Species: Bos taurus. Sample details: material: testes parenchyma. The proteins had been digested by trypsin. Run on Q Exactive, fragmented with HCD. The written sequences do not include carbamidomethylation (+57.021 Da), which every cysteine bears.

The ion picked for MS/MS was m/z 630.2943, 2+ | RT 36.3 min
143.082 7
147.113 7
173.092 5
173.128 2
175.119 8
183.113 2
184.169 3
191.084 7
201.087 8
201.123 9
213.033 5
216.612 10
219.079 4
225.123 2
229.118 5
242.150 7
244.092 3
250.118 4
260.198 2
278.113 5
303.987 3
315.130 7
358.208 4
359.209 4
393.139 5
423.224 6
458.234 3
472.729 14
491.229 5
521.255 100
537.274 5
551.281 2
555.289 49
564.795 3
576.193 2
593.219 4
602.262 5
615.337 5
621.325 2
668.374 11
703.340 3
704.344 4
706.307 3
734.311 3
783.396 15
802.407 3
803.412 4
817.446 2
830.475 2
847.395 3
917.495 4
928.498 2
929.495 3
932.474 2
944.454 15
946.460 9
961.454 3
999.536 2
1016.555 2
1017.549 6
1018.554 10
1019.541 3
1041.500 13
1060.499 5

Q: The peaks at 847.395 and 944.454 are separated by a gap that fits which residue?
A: Peak-to-peak difference 97.059; matches proline (P), residue mass 97.053.

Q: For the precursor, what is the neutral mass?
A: 1258.574 Da, the result of (m/z minus 1.00728) times 2.

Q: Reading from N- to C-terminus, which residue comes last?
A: Lysine (K)

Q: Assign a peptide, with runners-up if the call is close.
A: SMPPLDQPSCK (very strong)

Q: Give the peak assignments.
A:
147.113: y1
491.229: y4
734.311: y6
847.395: y7
944.454: y8
472.729: y8(2+)
1041.500: y9
521.255: y9(2+)
219.079: b2
602.262: y5-NH3
191.084: a2
423.224: internal PPLD
551.281: internal PPLDQ
Likely co-fragmented peptide: AENYDIPPADR (2+), giving y1 175.119, b2 201.087, b3 315.130, y4 458.234, y5 555.289, b5 593.219, y6 668.374, b6 706.307, y7 783.396, y8 946.460, y9 1060.499